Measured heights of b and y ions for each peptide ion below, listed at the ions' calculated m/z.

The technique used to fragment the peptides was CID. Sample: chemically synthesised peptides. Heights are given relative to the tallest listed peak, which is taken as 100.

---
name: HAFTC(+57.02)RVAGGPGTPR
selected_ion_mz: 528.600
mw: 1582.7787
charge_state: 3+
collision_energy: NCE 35
mz: [723.867, 209.103, 614.814, 705.341, 641.337, 472.232, 564.291, 606.291, 356.172, 387.179, 712.374, 500.743, 811.442, 584.315, 656.814, 436.713, 272.172, 457.219, 264.150, 484.275, 430.241, 175.119, 373.219, 617.250, 943.457, 215.624, 1057.500, 773.351, 187.113, 406.225, 1000.478, 292.661, 321.172, 309.129, 872.420, 229.113, 1211.574, 178.589, 527.294, 967.543, 1228.621]
intensity: [100, 21, 19, 7, 6, 5, 4, 4, 4, 4, 4, 3, 2, 2, 2, 2, 2, 1, 1, 1, 1, 1, 1, 1, 1, 1, 1, 1, 1, 1, 1, 1, 1, 1, 1, 1, 1, 1, 1, 1, 1]
assignment: ["y(14)++", "b(2)", "y(12)++", "b(14)++", "y(7)", "b(8)++", "y(11)++", "b(12)++", "b(3)", "b(6)++", "y(8)", "b(9)++", "y(9)", "y(6)", "b(13)++", "b(7)++", "y(2)", "b(4)", "y(5)++", "y(10)++", "y(4)", "y(1)", "y(3)", "b(5)", "b(8)", "y(4)++", "b(10)", "b(6)", "y(3)++", "y(9)++", "b(9)", "y(6)++", "y(7)++", "b(5)++", "b(7)", "b(4)++", "b(12)", "b(3)++", "y(5)", "y(10)", "y(12)"]

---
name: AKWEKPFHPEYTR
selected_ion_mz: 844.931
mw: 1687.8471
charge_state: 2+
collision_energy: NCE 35
mz: [1046.505, 665.325, 1024.536, 745.365, 1174.600, 643.356, 515.261, 802.384, 809.412, 386.219, 439.230, 1303.643, 887.477, 1250.632, 444.242, 587.804, 949.453, 740.409, 1489.722, 568.273, 707.351, 475.230, 276.167, 1413.695, 523.756, 1514.743, 561.298, 1121.589]
intensity: [100, 35, 23, 22, 19, 18, 16, 13, 12, 7, 5, 5, 5, 5, 4, 4, 3, 3, 2, 2, 1, 1, 1, 1, 1, 1, 1, 1]
assignment: ["y(8)", "y(5)", "b(8)", "y(11)++", "y(9)", "b(5)", "b(4)", "y(6)", "y(12)++", "b(3)", "y(3)", "y(10)", "b(7)", "b(10)", "b(7)++", "y(9)++", "y(7)", "b(6)", "y(11)", "y(4)", "b(11)++", "y(7)++", "y(2)", "b(11)", "y(8)++", "b(12)", "b(9)++", "b(9)"]

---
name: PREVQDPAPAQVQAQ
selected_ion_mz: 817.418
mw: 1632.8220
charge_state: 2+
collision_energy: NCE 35
mz: [725.358, 909.479, 893.448, 744.384, 708.865, 741.389, 1288.664, 610.331, 1189.596, 595.302, 1061.537, 644.836, 1024.506, 482.272, 573.299, 1152.564, 346.172, 445.241, 990.500, 383.204, 768.892, 254.161, 1416.723, 1380.675, 495.754, 822.410, 1251.633, 1487.760, 447.227, 1536.776]
intensity: [100, 60, 50, 36, 25, 25, 18, 13, 11, 8, 6, 6, 6, 3, 2, 2, 2, 2, 2, 1, 1, 1, 1, 1, 1, 1, 1, 1, 1, 1]
assignment: ["b(6)", "y(9)", "b(8)", "b(14)++", "b(13)++", "y(7)", "b(12)", "b(5)", "b(11)", "b(11)++", "b(10)", "b(12)++", "y(10)", "b(4)", "y(5)", "y(11)", "y(3)", "y(4)", "b(9)", "b(3)", "y(14)++", "b(2)", "b(13)", "y(13)", "b(9)++", "b(7)", "y(12)", "b(14)", "b(8)++", "y(14)"]

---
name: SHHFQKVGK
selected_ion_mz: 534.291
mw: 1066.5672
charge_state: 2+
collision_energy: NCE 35
mz: [843.484, 225.098, 706.425, 422.245, 509.226, 637.284, 559.356, 864.448, 490.775, 303.203, 765.379, 204.134, 362.157, 432.727, 921.469, 383.193, 431.298, 461.238, 280.182, 319.146, 980.542, 216.152, 255.116]
intensity: [100, 69, 39, 38, 20, 12, 11, 11, 11, 11, 10, 9, 9, 7, 7, 6, 6, 5, 1, 1, 1, 1, 1]
assignment: ["y(7)", "b(2)", "y(6)", "y(7)++", "b(4)", "b(5)", "y(5)", "b(7)", "y(8)++", "y(3)", "b(6)", "y(2)", "b(3)", "b(7)++", "b(8)", "b(6)++", "y(4)", "b(8)++", "y(5)++", "b(5)++", "y(8)", "y(4)++", "b(4)++"]

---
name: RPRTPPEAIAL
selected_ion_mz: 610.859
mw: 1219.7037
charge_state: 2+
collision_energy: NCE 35
mz: [545.312, 417.733, 509.793, 710.408, 453.251, 967.557, 254.161, 1064.610, 532.809, 905.495, 410.262, 203.139, 516.303, 811.456, 511.310, 1018.579, 353.211, 834.458, 387.260, 316.223, 1089.616, 705.415, 613.356, 484.282, 304.685]
intensity: [100, 80, 56, 44, 44, 24, 23, 19, 10, 5, 5, 5, 5, 4, 3, 3, 3, 2, 2, 1, 1, 1, 1, 1, 1]
assignment: ["b(10)++", "b(7)++", "b(9)++", "y(7)", "b(8)++", "y(9)", "b(2)", "y(10)", "y(10)++", "b(8)", "b(3)", "y(2)", "y(5)", "y(8)", "b(4)", "b(9)", "b(6)++", "b(7)", "y(4)", "y(3)", "b(10)", "b(6)", "y(6)", "y(9)++", "b(5)++"]

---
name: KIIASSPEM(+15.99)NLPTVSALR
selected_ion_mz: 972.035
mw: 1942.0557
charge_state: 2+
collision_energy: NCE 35
mz: [851.446, 743.441, 1343.699, 1517.763, 856.525, 1200.629, 828.437, 1117.603, 600.372, 1430.731, 426.307, 794.904, 446.272, 884.979, 826.467, 646.388, 1655.867, 697.424, 672.353, 1768.951, 1588.800, 513.340, 759.385, 749.403, 1701.884, 1246.646, 545.341, 487.255, 1087.545, 1497.798, 359.240, 559.305, 544.276, 288.203, 1398.730, 1297.682, 1584.830, 355.270, 649.345, 1814.968, 973.502]
intensity: [100, 86, 66, 32, 31, 29, 28, 24, 23, 23, 21, 20, 19, 19, 16, 16, 16, 16, 15, 15, 14, 14, 13, 13, 13, 13, 12, 11, 9, 9, 8, 7, 7, 6, 6, 5, 5, 4, 4, 4, 3]
assignment: ["y(16)++", "y(7)", "y(12)", "y(14)", "y(8)", "b(11)", "b(16)++", "y(10)", "b(6)", "y(13)", "b(4)", "y(15)++", "y(4)", "b(17)++", "b(8)", "y(6)", "b(16)", "b(7)", "y(12)++", "b(17)", "y(15)", "b(5)", "y(14)++", "b(14)++", "y(16)", "y(11)", "y(5)", "b(9)++", "b(10)", "b(14)", "y(3)", "y(10)++", "b(10)++", "y(2)", "b(13)", "b(12)", "b(15)", "b(3)", "b(12)++", "y(17)", "b(9)"]

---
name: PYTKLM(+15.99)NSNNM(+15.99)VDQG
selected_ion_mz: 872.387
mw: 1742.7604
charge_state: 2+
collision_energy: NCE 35
mz: [770.842, 834.871, 750.385, 994.389, 713.329, 951.460, 1065.503, 1179.546, 1326.582, 1540.677, 490.266, 1425.650, 603.350, 864.428, 1254.509, 742.329, 793.315, 1141.425, 362.171, 679.272, 1483.652, 319.125, 565.229, 823.861, 590.277, 1382.604, 418.193, 880.346, 476.234, 261.123, 1646.715]
intensity: [100, 39, 27, 16, 14, 14, 13, 11, 10, 10, 10, 10, 9, 8, 8, 7, 7, 6, 6, 6, 5, 4, 4, 4, 3, 3, 2, 2, 2, 2, 1]
assignment: ["b(13)++", "b(14)++", "b(6)", "y(9)", "b(12)++", "b(8)", "b(9)", "b(10)", "b(11)", "b(13)", "b(4)", "b(12)", "b(5)", "b(7)", "y(11)", "y(13)++", "y(7)", "y(10)", "b(3)", "y(6)", "y(13)", "y(3)", "y(5)", "y(14)++", "b(10)++", "y(12)", "y(4)", "y(8)", "b(8)++", "b(2)", "y(14)"]